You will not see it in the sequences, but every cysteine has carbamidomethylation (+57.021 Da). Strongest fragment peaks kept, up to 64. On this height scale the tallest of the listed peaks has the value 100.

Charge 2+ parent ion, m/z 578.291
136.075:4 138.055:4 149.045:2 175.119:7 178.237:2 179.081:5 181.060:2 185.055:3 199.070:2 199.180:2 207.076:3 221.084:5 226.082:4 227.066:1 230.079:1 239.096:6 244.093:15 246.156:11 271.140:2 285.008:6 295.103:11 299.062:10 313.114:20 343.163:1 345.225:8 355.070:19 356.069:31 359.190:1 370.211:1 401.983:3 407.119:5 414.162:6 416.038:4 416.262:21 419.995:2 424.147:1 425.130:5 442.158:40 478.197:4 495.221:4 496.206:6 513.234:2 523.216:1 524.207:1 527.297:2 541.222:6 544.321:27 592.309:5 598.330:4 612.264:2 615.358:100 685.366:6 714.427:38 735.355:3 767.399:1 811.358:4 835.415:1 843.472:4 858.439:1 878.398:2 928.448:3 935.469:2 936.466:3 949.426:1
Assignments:
175.119	y1
246.156	y2
345.225	y3
416.262	y4
544.321	y5
615.358	y6
714.427	y7
843.472	y8
199.070	b2
313.114	b3
442.158	b4
541.222	b5
612.264	b6
811.358	b8
527.297	y5-NH3
598.330	y6-NH3
181.060	b2-H2O
295.103	b3-H2O
424.147	b4-H2O
425.130	b4-NH3
523.216	b5-H2O
414.162	a4
513.234	a5
226.082	int NE-H2O
244.093	int NE
271.140	int AQA
343.163	int NEV
370.211	int VAQA
Leading candidate: [-17.0265]-QSNEVAQAVAR, probability 99%
Elemental formula: C47H78N16O18
Explained intensity: 68%
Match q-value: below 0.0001
Order taken from the database: Q1-S2

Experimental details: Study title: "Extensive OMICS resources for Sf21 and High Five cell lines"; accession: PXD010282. The study covers Spodoptera frugiperda and Trichoplusia ni. Conditions of this sample: strain: High Five; material: cells; extract: tryptic peptides, high pH reversed-phase prefractionated; method: MaxQuant Andromeda peak list, HCD FTMS. The digestion used trypsin. Fragments with a clear isotope pattern were recalculated as singly charged ions.